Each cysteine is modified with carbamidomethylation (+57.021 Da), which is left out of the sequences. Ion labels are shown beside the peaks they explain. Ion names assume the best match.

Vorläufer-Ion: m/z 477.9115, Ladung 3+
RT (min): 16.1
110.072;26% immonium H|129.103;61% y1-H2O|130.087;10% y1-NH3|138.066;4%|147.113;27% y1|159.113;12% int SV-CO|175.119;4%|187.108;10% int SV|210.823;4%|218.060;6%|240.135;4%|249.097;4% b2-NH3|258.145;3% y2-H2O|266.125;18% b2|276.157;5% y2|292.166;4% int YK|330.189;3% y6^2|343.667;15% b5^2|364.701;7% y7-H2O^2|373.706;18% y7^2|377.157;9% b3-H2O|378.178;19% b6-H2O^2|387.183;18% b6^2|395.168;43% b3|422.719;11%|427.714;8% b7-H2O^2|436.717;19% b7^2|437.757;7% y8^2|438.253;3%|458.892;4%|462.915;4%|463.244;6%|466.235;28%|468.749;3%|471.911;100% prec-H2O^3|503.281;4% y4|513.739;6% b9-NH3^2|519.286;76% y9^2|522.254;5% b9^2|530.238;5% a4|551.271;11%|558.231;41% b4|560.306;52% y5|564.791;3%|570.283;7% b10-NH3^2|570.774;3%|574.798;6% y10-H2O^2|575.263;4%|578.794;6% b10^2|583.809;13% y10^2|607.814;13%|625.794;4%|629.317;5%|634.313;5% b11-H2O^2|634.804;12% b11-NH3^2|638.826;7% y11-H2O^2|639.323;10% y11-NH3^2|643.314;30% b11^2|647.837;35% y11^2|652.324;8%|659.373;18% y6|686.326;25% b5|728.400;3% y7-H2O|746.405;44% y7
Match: HQEYKSVGNLEK [0.99]
Formula: C62H98N18O21
Mass error: -1.9 ppm
Bonds covered: 11 of 11
Observed mass: 1430.713 Da
Order taken from the database: none

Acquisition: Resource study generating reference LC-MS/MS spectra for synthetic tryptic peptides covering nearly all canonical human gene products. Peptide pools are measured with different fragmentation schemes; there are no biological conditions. Sample details: run type: standard. Fragmented using HCD. The peptides are synthetic standards.